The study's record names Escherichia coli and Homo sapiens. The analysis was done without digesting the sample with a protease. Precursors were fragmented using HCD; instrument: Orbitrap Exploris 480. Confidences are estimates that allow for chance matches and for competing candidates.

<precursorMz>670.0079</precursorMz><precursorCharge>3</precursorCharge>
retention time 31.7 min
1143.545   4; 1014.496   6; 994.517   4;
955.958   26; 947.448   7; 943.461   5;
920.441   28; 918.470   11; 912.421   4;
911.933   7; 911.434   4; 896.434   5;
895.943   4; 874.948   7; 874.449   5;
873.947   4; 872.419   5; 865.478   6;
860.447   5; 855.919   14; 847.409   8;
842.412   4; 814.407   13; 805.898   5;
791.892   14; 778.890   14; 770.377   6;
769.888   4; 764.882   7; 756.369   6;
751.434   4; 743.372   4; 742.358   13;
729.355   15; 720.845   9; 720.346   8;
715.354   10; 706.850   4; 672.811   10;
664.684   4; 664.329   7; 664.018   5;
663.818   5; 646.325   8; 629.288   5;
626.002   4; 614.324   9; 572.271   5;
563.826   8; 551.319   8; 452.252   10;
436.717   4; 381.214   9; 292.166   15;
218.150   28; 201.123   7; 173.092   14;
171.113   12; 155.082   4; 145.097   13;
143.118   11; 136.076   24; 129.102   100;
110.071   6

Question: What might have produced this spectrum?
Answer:
1. ATGNDRKEAAENSLVAYKA | high, 99%

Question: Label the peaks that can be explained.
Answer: y2 +KA 218.150, y3 +Y 381.214, y4 +A 452.252, y5 +V 551.319, y7 +SL 751.434, y8 +N 865.478, y9 +E 994.517, y17++ 918.470, y18+++ +T 646.325, b2 +AT 173.092, b7 743.372, b8 +E 872.419, b8++ 436.717, b9 +A 943.461, b10 +A 1014.496, b11 +E 1143.545, b11++ 572.271, b12++ +N 629.288, b13++ +S 672.811, b14++ +L 729.355, b15++ +V 778.890, b16++ +A 814.407, b17++ +Y 895.943, y2-NH3 201.123, b2-H2O 155.082, b14-H2O++ 720.346, b14-NH3++ 720.845, b15-H2O++ 769.888, b15-NH3++ 770.377, b16-NH3++ 805.898, a2 145.097, parent-NH3+++ 664.329, int VA-CO 143.118, int VA 171.113, int YK 292.166, imm. Y 136.076